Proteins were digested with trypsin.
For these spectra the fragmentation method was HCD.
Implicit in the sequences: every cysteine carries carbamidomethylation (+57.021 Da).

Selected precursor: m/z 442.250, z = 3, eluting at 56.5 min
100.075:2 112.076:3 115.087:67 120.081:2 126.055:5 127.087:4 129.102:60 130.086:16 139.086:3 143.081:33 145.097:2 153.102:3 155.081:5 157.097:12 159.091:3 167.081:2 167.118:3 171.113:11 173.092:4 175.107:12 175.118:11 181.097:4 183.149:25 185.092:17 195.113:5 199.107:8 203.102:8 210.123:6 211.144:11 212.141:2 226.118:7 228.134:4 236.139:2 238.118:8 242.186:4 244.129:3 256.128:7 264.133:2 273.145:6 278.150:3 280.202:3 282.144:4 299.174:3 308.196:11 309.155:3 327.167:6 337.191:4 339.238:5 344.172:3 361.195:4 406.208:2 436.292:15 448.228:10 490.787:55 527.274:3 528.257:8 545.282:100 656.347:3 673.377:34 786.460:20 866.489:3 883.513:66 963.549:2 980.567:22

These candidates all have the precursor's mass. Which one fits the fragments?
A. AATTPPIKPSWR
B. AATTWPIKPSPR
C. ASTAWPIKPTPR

A - AATTPPIKPSWR. How many b and y ions match? 13 for A, 5 for B and 1 for C.

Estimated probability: 99%
Peak assignments: y1+ = 175.12, y2+ = 361.20, y3+ = 448.23, y4+ = 545.28, y4++ = 273.15, y5+ = 673.38, y5++ = 337.19, y6+ = 786.46, y7+ = 883.51, y8+ = 980.57, y8++ = 490.79, b2+ = 143.08, b3+ = 244.13, y2-NH3+ = 344.17, y4-H2O+ = 527.27, y4-NH3+ = 528.26, y5-NH3+ = 656.35, y7-NH3+ = 866.49, b3-H2O+ = 226.12, b4-H2O+ = 327.17, a2+ = 115.09, internal-AT-CO = 145.10, internal-AT-H2O = 155.08, internal-PS-CO = 157.10, internal-PS-H2O = 167.08, internal-PP-CO = 167.12, internal-TP-CO = 171.11, internal-AT = 173.09, internal-TT-CO = 175.11, internal-TP-H2O = 181.10, internal-PI-CO = 183.15, internal-PS = 185.09, internal-PP = 195.11, internal-TP = 199.11, internal-TT = 203.10, internal-PI = 211.14, internal-IK = 242.19, internal-PPI = 308.20, internal-PIK = 339.24, internal-PPIK = 436.29, imm(W) = 159.09